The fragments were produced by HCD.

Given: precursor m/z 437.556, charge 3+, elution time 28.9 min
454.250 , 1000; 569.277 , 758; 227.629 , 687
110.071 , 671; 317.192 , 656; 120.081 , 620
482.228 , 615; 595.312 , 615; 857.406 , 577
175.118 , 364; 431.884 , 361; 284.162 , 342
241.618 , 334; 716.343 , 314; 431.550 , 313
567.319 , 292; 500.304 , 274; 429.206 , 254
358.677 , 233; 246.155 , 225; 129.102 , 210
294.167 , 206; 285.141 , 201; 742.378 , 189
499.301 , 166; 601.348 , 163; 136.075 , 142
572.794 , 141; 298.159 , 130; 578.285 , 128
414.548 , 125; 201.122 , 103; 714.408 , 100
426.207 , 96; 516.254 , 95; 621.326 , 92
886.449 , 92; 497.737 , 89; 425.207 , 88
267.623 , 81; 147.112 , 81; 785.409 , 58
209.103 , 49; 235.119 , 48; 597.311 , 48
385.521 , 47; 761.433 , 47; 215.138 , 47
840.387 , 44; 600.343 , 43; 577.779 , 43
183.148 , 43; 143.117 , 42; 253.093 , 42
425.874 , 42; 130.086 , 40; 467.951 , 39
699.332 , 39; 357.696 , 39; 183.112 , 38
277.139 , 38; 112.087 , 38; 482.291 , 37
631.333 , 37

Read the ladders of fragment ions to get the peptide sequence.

The neutral mass is 1309.646 Da for the 3+ precursor at m/z 437.556.

The y series is read from the C-terminus and starts from water plus a proton (19.018):
y1 175.118: +156.100 = R
y2 246.155: +71.037 = A
y3 317.192: +71.037 = A
y4 454.250: +137.058 = H
y5 569.277: +115.027 = D
y6 716.343: +147.066 = F
y8 886.449: +170.106 = possibly A + V, or G + L/I
Last y ion to MH+: 424.20 = unidentified residues

b ladder as read from the N-terminus, with a proton (1.007) as the base:
b2 294.167: +293.160 = possibly H + R
b3 425.207: +131.040 = M
b4 482.228: +57.021 = G
b5 595.312: +113.084 = L/I
b6 742.378: +147.066 = F
b7 857.406: +115.028 = D

Putting the steps together: <293.160>MGLFDHAAR. This is not a full sequence. L = Leu or Ile.

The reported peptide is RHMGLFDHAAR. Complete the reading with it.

293.160 = RH (calculated 293.160)
The peptide's calculated mass is 1309.646 Da.

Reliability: almost certain
Labelled peaks: 110.071 -> imm H, 112.087 -> imm R-NH3, 120.081 -> imm F, 175.118 -> y1, 209.103 -> int(HA), 227.629 -> y4(2+), 241.618 -> b4(2+), 246.155 -> y2, 253.093 -> int(DH), 277.139 -> b2-NH3, 285.141 -> y5(2+), 294.167 -> b2, 298.159 -> b5(2+), 317.192 -> y3, 358.677 -> y6(2+), 385.521 -> y10(3+), 425.207 -> b3, 429.206 -> b7(2+), 431.550 -> parent-H2O(3+), 431.884 -> parent-NH3(3+), 454.250 -> y4, 482.228 -> b4, 497.737 -> b8(2+), 567.319 -> a5, 569.277 -> y5, 577.779 -> y10(2+), 578.285 -> b5-NH3, 595.312 -> b5, 716.343 -> y6, 742.378 -> b6, 840.387 -> b7-NH3, 857.406 -> b7, 886.449 -> y8